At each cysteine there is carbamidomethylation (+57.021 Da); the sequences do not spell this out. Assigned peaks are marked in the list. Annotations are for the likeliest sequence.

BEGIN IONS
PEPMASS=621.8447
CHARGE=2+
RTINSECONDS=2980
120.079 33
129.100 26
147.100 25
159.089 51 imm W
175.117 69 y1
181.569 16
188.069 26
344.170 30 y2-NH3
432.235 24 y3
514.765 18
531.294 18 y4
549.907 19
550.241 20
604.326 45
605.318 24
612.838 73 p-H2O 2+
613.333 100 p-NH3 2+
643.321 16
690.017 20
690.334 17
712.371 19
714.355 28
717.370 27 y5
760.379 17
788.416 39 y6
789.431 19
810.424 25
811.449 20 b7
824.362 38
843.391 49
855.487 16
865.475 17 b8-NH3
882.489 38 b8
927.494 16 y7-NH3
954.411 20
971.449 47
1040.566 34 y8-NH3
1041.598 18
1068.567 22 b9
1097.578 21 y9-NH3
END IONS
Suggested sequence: QGIRAWVAWR 99%
Monoisotopic mass: 1241.6782 Da
Precursor mass error: -2.7 ppm
Backbone bonds with an ion: 6 of 9
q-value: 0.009
Precursor neutral mass: 1241.675 Da

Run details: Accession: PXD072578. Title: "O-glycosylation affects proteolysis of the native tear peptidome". Organism of origin: Homo sapiens. Recorded for this sample: material: tear fluid; extract: endogenous peptides (10 kDa filtrate). Digestion: none; peptides measured without protease treatment. Instrument used: Orbitrap Eclipse. Fragmentation used: HCD.